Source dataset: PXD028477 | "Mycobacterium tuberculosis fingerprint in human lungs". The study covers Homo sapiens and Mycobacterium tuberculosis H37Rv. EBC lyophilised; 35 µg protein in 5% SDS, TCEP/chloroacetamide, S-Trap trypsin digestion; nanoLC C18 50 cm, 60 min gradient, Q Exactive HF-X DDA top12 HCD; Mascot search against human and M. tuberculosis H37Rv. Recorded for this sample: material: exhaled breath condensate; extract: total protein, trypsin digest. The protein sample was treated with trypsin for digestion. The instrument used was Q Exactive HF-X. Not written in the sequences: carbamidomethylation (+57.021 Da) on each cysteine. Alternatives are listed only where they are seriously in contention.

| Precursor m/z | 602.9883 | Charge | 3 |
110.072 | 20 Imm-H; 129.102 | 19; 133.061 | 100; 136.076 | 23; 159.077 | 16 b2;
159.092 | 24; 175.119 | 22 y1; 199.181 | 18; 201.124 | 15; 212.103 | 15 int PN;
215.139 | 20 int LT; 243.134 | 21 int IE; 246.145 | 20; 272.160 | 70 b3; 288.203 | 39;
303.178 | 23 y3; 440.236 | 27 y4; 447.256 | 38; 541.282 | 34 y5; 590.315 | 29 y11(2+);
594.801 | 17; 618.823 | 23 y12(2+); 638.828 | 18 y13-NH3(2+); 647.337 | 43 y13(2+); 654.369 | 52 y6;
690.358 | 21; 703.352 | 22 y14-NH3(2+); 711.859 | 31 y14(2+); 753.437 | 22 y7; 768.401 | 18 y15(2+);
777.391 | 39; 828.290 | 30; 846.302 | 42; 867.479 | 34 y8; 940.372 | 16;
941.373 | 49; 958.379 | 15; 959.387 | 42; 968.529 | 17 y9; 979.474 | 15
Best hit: TGIIEGGPNTNVLTHAGR
Estimated probability: 99%
Lower-ranked matches: none found
Mods: none | Formula: C76H127N25O26 | Mass error: +2.6 ppm | Matched intensity: 50% | Backbone bonds with an ion: 14 of 17 | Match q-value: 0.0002 | Stretches of unproven order: T1-G2, P8-N9, A16-G17